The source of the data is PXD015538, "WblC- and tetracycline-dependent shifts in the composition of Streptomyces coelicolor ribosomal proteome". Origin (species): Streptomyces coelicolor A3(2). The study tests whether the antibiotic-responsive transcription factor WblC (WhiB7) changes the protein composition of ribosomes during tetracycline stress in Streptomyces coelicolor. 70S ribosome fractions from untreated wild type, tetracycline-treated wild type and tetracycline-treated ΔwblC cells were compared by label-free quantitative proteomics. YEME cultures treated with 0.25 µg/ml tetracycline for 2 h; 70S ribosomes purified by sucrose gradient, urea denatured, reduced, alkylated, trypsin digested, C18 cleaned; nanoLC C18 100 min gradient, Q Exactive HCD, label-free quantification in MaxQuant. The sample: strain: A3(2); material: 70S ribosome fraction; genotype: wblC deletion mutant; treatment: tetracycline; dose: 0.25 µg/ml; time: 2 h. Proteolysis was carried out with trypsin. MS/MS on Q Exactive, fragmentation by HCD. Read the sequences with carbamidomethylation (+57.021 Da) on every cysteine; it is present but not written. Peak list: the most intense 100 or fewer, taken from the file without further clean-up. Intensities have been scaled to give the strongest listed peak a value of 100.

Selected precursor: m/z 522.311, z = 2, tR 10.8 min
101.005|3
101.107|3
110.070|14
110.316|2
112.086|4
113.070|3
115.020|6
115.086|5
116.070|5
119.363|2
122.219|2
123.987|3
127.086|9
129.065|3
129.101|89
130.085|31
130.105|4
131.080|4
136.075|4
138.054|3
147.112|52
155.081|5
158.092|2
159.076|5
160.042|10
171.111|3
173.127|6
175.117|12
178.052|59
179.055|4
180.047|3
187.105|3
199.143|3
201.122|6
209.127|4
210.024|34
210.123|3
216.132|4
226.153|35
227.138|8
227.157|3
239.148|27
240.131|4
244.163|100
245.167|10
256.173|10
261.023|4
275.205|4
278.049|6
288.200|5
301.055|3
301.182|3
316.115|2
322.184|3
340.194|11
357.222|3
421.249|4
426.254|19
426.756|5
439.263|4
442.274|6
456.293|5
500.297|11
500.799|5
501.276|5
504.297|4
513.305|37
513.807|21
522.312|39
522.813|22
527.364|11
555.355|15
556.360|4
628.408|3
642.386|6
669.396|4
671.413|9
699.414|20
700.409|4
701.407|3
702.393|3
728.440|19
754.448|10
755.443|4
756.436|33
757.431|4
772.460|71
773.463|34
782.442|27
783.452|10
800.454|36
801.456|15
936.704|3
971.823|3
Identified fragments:
y2 244.16
y1-H2O 129.10
a8 772.46
y1 147.11
parent++ 522.31
parent-H2O++ 513.31
b8 800.45
y2-H2O 226.15
a8 isotope 773.46
y1-NH3 130.09
b8-H2O 782.44
b2-NH3 239.15
parent++ isotope 522.81
parent-H2O++ isotope 513.81
b7 699.41
b5 555.36
b8 isotope 801.46
a5 527.36
b3-NH3 340.19
y2 isotope 245.17
b2 256.17
b8-H2O isotope 783.45
a7 671.41
y2-NH3 227.14
b6 642.39
b4 456.29
y1-H2O isotope 130.11
b5 isotope 556.36
b4-NH3 439.26
R-NH3 immonium 112.09
b3 357.22
y2-H2O isotope 227.16
K immonium 101.11
Call: VRTVVSGTPK (prob. 0.99)
Formula: C45H82N14O14
Explained intensity: 65%
Bond coverage: 8 of 9
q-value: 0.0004
Precursor neutral mass: 1042.607 Da
Order taken from the database: V1-R2